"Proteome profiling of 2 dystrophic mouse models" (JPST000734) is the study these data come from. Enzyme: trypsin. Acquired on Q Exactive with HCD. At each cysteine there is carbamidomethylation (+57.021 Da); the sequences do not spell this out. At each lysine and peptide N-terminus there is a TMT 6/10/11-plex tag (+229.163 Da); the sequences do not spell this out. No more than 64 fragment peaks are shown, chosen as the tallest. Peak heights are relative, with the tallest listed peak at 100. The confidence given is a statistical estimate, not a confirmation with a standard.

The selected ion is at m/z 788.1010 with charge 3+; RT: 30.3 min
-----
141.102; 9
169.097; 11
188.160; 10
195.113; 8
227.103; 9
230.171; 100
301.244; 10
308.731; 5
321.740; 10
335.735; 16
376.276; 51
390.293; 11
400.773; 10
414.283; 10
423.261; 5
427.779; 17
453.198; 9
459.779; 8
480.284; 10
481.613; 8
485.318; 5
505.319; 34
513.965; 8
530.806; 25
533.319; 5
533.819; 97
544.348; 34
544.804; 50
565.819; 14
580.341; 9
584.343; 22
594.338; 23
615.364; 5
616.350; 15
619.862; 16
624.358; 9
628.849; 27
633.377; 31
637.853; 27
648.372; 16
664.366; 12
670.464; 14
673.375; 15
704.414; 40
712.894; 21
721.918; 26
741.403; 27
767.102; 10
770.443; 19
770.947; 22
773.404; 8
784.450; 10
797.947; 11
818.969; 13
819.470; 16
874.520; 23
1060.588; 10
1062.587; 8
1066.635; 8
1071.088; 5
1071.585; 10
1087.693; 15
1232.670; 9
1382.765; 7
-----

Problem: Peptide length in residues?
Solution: 16 residues.

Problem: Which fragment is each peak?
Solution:
230.171,intact tag
376.276,y1
459.779,b4(2+)
505.319,y2
565.819,b6(2+)
615.364,y3-H2O
633.377,y3
670.464,b2-CH4SO
704.414,y4
773.404,b11(2+)
874.520,y6
1060.588,y8
1066.635,b6-CH4SO
1232.670,y10

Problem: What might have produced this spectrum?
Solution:
* M[+15.9949]KPSPDTAGEGLAQEK | 0.99

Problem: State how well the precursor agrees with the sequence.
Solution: That is an error of -0.3 ppm, since the calculated m/z is 788.1012.